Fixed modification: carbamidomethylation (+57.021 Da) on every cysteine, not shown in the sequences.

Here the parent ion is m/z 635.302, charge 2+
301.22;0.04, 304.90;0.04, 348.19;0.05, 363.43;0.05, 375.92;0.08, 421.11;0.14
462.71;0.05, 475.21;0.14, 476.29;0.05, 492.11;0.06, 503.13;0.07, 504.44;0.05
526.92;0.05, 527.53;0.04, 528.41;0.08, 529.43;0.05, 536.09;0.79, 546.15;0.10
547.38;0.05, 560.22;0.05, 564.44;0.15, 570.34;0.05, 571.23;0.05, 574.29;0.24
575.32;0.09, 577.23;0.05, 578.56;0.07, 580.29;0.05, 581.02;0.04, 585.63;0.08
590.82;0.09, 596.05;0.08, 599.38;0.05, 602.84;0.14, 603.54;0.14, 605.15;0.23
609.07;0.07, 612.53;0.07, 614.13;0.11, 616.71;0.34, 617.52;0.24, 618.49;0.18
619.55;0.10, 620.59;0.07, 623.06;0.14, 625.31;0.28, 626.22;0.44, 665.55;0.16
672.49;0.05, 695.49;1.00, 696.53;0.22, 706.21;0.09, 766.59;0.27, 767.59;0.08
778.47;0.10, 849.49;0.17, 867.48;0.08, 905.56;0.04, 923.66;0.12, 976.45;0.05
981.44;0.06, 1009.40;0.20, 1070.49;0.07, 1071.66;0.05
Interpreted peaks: b3+ at 421.11, b4+ at 492.11, y5+ at 564.44, b5+ at 605.15, precursor-H2O++ at 626.22, y6+ at 665.55, b6+ at 706.21, y7+ at 778.47, y8+ at 849.49, b9+ at 976.45, y9+ at 1009.40
Ranking:
1) M(+15.99)LCALTGNVM(+15.99)K, 0.99
PTMs: oxidation on M1 and oxidation on M10 | Calculated monoisotopic mass: 1268.5927 Da | Matched intensity: 21% | Bonds covered: 6 of 10 | Taxon: Trypanosoma brucei | Neutral mass: 1268.589 Da | Order not fixed by the main ion series: M1-L2, G7-V9, M10-K11

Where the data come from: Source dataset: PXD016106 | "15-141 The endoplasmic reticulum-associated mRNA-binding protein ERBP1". The sample originates from Trypanosoma brucei. Proteins were subjected to digestion with trypsin. Setup: LTQ Orbitrap, CID. Fragments were measured at unit resolution, so match them within 0.5 m/z.